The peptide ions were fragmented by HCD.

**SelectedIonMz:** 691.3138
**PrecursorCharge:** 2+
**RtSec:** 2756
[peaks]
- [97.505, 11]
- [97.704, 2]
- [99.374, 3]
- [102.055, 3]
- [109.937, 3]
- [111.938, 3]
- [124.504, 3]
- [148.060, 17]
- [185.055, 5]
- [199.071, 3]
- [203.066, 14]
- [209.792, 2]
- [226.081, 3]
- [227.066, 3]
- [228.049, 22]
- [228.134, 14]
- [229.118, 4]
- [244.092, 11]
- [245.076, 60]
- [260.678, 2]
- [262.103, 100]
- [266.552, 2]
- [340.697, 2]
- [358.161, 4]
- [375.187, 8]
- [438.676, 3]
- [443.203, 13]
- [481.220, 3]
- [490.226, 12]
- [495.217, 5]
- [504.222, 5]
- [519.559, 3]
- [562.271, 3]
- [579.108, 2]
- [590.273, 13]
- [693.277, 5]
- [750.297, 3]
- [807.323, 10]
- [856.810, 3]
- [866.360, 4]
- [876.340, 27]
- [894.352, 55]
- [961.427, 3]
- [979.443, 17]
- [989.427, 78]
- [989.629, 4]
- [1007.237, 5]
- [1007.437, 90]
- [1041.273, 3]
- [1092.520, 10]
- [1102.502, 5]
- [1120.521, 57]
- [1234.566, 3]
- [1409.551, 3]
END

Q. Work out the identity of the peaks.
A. E immonium (102.055), y1 (148.060), internal-IN (228.134), y2-18 (244.092), y2-17 (245.076), y2 (262.103), y3-17 (358.161), y3 (375.187), b9-18(2+) (438.676), b4 (443.203), b10-18(2+) (495.217), b10(2+) (504.222), b5 (590.273), b6 (693.277), b7 (750.297), b8 (807.323), a9 (866.360), b9-18 (876.340), b9 (894.352), a10 (979.443), b10-18 (989.427), b10 (1007.437), a11 (1092.520), b11-18 (1102.502), b11 (1120.521), b12 (1234.566)

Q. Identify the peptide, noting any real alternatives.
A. TGFHFCGGSLINE
Est. probability: 0.99
Not ruled out: -

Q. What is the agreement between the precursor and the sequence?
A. That is an error of -0.1 ppm, since the calculated m/z is 691.3139.

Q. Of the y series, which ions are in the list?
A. y1, y2 and y3.

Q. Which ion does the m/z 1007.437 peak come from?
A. m/z 1007.437: b10, the first 10 residues (TGFHFCGGSL), charge 1+.